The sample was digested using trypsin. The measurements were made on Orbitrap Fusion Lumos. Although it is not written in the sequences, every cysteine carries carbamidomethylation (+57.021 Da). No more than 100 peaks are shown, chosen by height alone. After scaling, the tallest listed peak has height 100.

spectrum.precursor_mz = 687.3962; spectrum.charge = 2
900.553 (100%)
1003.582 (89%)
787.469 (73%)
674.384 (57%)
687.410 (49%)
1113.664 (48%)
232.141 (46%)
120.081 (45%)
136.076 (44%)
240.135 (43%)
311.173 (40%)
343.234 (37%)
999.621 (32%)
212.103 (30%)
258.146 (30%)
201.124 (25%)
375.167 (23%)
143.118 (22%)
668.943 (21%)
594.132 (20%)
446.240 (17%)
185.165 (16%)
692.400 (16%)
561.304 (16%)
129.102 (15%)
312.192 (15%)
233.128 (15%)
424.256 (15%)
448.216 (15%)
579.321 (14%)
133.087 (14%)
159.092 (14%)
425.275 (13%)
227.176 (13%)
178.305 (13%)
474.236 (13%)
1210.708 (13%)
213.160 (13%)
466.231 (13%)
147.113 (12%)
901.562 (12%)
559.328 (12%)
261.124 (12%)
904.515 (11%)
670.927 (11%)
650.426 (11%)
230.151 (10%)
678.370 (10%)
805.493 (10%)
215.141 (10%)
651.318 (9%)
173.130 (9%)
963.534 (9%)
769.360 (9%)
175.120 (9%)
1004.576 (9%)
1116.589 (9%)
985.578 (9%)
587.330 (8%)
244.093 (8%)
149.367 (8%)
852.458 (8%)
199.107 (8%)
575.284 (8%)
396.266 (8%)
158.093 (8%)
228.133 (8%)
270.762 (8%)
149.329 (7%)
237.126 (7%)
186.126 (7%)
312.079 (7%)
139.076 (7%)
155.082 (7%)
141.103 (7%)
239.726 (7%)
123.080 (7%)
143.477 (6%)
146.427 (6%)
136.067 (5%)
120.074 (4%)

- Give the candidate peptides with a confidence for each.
  YPNVLIILTDGR, 99%

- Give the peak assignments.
  136.076 [immonium Y] | 158.093 [y1-NH3] | 175.120 [y1] | 232.141 [y2] | 233.128 [a2] | 261.124 [b2] | 311.173 [int PNV] | 375.167 [b3] | 424.256 [int PNVL] | 446.240 [a4] | 448.216 [y4] | 474.236 [b4] | 561.304 [y5] | 650.426 [int PNVLII] | 674.384 [y6] | 787.469 [y7] | 900.553 [y8] | 901.562 [y8 isotope] | 999.621 [y9] | 1113.664 [y10] | 1210.708 [y11]

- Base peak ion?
  m/z 900.553 = y8; the last 8 residues (LIILTDGR), charge 1+.

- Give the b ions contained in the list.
  b2, b3 and b4.